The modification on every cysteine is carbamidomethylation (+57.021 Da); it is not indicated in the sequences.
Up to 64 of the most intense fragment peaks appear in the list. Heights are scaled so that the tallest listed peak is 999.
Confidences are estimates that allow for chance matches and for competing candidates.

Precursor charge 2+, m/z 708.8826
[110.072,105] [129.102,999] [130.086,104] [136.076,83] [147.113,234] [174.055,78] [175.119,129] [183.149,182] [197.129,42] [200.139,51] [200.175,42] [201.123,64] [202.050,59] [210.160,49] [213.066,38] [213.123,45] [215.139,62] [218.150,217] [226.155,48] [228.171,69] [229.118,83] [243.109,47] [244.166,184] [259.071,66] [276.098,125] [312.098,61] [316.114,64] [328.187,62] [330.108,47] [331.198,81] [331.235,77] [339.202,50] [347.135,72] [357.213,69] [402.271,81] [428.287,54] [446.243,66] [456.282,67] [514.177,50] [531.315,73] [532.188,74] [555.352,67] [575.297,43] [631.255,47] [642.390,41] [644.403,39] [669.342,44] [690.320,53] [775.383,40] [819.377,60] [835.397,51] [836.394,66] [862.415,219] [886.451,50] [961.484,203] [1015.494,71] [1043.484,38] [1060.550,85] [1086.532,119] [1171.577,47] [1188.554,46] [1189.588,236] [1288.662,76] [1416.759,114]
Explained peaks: 147.113 is y1 | 218.150 is y2 | 331.235 is y3 | 402.271 is y4 | 531.315 is y5 | 775.383 is y7 | 862.415 is y8 | 961.484 is y9 | 1060.550 is y10 | 1189.588 is y11 | 1288.662 is y12 | 228.171 is b2 | 357.213 is b3 | 456.282 is b4 | 555.352 is b5 | 886.451 is b8 | 1015.494 is b9 | 1086.532 is b10 | 129.102 is y1-H2O | 130.086 is y1-NH3 | 200.139 is y2-H2O | 201.123 is y2-NH3 | 1171.577 is y11-H2O | 210.160 is b2-H2O | 339.202 is b3-H2O | 200.175 is a2 | 428.287 is a4 | 1416.759 is precursor | 229.118 is internal VE | 316.114 is internal DEA | 328.187 is internal VEV
Putative peptide: KVEVVSEDEAIAK
Match confidence: 99%
Other candidates: none
Elemental formula: C61H105N15O23
Precursor error: -0.1 ppm
Matched intensity: 63%
Cleavages seen: 11 of 12

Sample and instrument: Species listed for the study: Spodoptera frugiperda and Trichoplusia ni. Sample details: strain: Sf21; material: cells; extract: tryptic peptides, high pH reversed-phase prefractionated; method: MaxQuant Andromeda peak list, HCD FTMS. Proteins were subjected to digestion with trypsin. Fragments with a clear isotope pattern were recalculated as singly charged ions.